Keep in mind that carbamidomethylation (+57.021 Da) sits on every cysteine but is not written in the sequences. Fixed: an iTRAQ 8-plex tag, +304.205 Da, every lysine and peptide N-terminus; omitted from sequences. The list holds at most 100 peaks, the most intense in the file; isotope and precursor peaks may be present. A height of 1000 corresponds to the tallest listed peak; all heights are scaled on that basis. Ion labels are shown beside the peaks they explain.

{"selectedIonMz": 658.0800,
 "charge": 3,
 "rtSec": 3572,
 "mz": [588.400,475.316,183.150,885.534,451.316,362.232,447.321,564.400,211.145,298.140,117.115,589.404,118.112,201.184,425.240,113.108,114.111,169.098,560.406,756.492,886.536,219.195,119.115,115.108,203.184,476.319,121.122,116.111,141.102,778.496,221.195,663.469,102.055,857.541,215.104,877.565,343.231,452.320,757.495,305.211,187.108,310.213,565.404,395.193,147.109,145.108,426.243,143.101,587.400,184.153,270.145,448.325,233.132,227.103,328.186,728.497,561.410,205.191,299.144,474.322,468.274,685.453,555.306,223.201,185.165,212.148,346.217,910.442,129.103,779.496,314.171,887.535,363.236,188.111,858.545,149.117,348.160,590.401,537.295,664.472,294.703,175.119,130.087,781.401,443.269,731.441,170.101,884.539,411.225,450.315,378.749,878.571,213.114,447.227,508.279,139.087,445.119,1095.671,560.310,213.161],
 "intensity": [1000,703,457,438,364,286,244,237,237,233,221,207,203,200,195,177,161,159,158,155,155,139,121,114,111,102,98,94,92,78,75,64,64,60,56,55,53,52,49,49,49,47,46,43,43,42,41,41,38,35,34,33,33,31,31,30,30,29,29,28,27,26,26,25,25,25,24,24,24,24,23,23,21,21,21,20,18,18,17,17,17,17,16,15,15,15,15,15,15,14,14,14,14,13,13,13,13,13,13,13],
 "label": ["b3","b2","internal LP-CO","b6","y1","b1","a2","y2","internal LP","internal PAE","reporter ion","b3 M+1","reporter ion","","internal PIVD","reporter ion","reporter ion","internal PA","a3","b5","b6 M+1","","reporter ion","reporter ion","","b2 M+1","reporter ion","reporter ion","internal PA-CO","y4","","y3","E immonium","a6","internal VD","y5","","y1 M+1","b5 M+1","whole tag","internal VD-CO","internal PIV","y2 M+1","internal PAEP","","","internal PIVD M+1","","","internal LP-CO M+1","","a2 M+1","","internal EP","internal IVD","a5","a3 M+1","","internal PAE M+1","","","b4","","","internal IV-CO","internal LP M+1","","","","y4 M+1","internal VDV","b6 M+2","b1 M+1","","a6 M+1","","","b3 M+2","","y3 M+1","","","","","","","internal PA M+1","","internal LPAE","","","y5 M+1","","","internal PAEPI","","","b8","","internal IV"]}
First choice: GLLPAEPIVDVLK
Reliability: very strong, 99%
Mods: only the fixed ones
Elemental formula: C78[13C]14H158N20[15N]2O24
Error: -2.4 ppm
Intensity explained: 86%
Cleavages seen: 11 of 12
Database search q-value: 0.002
Protein: Transforming, acidic coiled-coil containing protein 3 (Tacc3, A0A8I5Y652)

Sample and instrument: Sampled organism(s): Rattus rattus. Conditions of this sample: material: INS-1E insulinoma cells; strain: INS-1E. The peptides result from digestion with trypsin. MS instrument: LTQ Orbitrap Velos | fragmentation: HCD.